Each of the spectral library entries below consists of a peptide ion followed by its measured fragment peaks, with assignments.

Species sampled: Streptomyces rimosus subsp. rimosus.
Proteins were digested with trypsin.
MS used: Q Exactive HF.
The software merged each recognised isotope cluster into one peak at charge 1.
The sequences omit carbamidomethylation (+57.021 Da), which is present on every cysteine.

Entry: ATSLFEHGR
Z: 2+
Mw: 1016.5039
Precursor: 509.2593
masses: [72.082, 74.061, 83.061, 84.045, 84.082, 86.097, 100.076, 101.072, 102.056, 110.061, 110.072, 112.088, 120.081, 127.087, 129.103, 130.050, 136.076, 141.103, 145.098, 147.077, 147.113, 155.082, 155.118, 158.093, 161.092, 169.098, 171.077, 173.093, 173.129, 175.120, 183.150, 189.088, 197.093, 201.124, 210.026, 216.099, 224.104, 232.141, 233.165, 242.114, 254.150, 260.125, 284.161, 309.169, 327.204, 345.216, 352.173, 355.199, 369.201, 480.234, 498.244, 559.322, 560.326, 628.287, 645.312, 658.372, 673.410, 758.396, 827.425, 828.409, 845.428, 928.467, 938.451, 946.476]
heights: [16, 12, 6, 5, 3, 59, 17, 6, 4, 5, 16, 3, 17, 9, 6, 3, 6, 4, 29, 6, 3, 18, 3, 2, 3, 5, 4, 21, 22, 20, 4, 3, 3, 9, 4, 3, 13, 13, 3, 32, 2, 5, 4, 3, 3, 3, 5, 4, 35, 3, 37, 3, 5, 5, 100, 3, 2, 38, 9, 4, 66, 3, 3, 12]
ann: [null, "imm. T", null, "imm. E-H2O", null, "imm. L/I", null, null, "imm. E", null, "imm. H", "imm. R-NH3", "imm. F", null, null, null, null, null, "a2", null, null, "b2-H2O", null, "y1-NH3", "internal TS-CO", null, "internal TS-H2O", "b2", "internal SL-CO", "y1", null, "internal TS", null, "internal SL", null, null, null, "y2", null, "b3-H2O", null, "b3", null, null, null, null, "y3-NH3", "b4-H2O", "y3", "y4-H2O", "y4", null, null, "y5-NH3", "y5", null, null, "y6", "y7-H2O", "y7-NH3", "y7", "y8-H2O", null, "y8"]
ID confidence: 0.99